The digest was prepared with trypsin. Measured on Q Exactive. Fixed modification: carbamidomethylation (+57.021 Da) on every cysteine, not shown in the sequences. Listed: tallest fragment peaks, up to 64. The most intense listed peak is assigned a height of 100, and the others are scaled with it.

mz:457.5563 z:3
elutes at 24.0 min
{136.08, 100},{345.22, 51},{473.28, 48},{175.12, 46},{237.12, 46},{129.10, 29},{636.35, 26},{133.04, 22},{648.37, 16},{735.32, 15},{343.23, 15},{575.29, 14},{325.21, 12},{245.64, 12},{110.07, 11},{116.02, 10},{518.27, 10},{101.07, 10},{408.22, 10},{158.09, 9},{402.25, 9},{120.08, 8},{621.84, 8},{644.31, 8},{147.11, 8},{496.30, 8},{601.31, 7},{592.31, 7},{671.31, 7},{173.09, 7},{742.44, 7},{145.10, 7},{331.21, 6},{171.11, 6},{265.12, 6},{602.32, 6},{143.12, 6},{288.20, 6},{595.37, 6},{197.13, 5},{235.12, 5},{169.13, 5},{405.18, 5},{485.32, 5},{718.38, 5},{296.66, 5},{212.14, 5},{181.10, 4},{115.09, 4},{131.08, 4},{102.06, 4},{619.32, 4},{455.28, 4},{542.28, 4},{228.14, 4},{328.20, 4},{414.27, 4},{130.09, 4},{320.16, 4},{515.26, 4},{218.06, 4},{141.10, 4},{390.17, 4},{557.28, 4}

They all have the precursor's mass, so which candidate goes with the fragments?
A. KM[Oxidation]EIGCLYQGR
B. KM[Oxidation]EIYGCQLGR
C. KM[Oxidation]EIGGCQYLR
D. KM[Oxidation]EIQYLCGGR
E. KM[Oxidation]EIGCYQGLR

Candidate E.

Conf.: 0.99
Peak annotations:
Q immonium	101.07
E immonium	102.06
C(cam) immonium	133.04
Y immonium	136.08
IG-CO internal	143.12
y1-NH3	158.09
IG internal	171.11
y1	175.12
b2-CH4SO	212.14
GC internal	218.06
y2	288.20
y3-NH3	328.20
y3	345.22
M[Oxidation]EI internal	390.17
b3	405.18
y4-H2O	455.28
y4	473.28
b4	518.27
b5-H2O	557.28
b5	575.29
y5-NH3	619.32
y5	636.35
b6-CH4SO	671.31
b6	735.32